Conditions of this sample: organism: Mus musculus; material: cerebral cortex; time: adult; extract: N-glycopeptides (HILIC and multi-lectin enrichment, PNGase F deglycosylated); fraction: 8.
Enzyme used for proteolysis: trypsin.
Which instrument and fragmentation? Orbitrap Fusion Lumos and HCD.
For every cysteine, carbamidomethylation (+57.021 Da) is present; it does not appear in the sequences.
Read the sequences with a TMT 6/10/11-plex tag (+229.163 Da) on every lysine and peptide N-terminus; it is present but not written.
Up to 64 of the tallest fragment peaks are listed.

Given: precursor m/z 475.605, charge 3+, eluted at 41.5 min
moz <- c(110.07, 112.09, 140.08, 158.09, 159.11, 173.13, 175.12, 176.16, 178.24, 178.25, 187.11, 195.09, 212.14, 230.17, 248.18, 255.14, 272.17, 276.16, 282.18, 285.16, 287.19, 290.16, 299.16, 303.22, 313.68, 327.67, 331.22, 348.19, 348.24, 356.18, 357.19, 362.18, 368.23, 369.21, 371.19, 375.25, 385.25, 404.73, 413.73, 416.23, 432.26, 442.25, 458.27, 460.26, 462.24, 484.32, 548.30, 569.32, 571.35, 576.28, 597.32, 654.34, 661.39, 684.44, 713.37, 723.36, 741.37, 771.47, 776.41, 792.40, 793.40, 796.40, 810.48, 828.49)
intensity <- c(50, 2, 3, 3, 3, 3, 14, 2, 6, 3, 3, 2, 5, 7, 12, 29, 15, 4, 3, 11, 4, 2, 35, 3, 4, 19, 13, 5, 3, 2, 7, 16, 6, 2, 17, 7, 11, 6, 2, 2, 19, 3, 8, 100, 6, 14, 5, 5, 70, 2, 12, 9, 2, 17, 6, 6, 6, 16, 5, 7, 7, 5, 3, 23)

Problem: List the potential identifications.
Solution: TEHGSISVLPR, probability 99%

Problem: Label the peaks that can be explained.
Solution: [(110.07, "imm(H)"), (112.09, "imm(R-NH3)"), (158.09, "y1-NH3"), (159.11, "internal-SV-CO"), (175.12, "y1"), (187.11, "internal-SV"), (195.09, "internal-HG"), (230.17, "whole tag"), (255.14, "y2-NH3"), (272.17, "y2"), (290.16, "b3-H2O++"), (299.16, "b3++"), (303.22, "a1"), (327.67, "b4++"), (331.22, "b1"), (362.18, "b5-H2O++"), (368.23, "y3-NH3"), (371.19, "b5++"), (385.25, "y3"), (432.26, "a2"), (442.25, "b2-H2O"), (460.26, "b2"), (462.24, "b7-H2O++"), (484.32, "y4"), (569.32, "a3"), (571.35, "y5"), (597.32, "b3"), (654.34, "b4"), (684.44, "y6"), (713.37, "a5"), (723.36, "b5-H2O"), (741.37, "b5"), (771.47, "y7"), (810.48, "y8-H2O"), (828.49, "y8")]